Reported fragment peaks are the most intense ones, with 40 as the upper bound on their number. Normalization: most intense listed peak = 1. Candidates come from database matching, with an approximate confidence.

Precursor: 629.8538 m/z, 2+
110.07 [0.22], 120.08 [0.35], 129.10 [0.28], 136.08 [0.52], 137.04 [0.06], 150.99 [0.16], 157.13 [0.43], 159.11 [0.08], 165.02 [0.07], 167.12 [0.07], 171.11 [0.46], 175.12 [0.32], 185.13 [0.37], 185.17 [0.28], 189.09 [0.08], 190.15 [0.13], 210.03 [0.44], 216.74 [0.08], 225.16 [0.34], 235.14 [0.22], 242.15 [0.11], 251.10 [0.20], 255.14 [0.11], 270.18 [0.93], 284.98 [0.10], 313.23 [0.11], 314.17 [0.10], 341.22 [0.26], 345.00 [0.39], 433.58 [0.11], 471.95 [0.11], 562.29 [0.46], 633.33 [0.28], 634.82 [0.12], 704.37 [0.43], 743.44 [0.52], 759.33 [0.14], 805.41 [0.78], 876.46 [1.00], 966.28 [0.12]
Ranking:
1. IGVIATAATAQSR (90%)
Mods: none | Bonds covered: 8 of 12 | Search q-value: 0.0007 | Source protein: Glutamate racemase (murI, Q31KM8) | Position in protein: 120-132 | Taxon: Synechococcus elongatus | Observed mass: 1257.693 Da | Order not shown by the fragments: I1-G2, T9-S12
Peak identities: y1 = 175.12 | y5 = 562.29 | y6 = 633.33 | y7 = 704.37 | y8 = 805.41 | y9 = 876.46 | b2 = 171.11 | b3 = 270.18 | internal IA-CO = 157.13 | internal IA = 185.13 | internal GVIA = 341.22

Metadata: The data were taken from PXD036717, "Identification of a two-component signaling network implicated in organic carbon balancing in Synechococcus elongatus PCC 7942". Source organism: Synechococcus elongatus PCC 7942 = FACHB-805. Sample details: strain: PCC 7942; material: cells; genotype: sucrose export strain (CscB-SPS); extract: streptavidin-enriched biotinylated proteins; comparison: ManS-APEX2 bait versus parent strain without fusion. Proteolytic enzyme: trypsin. Acquisition instrument: Q Exactive. Where isotope peaks gave a fragment's charge, it was converted to its singly charged m/z.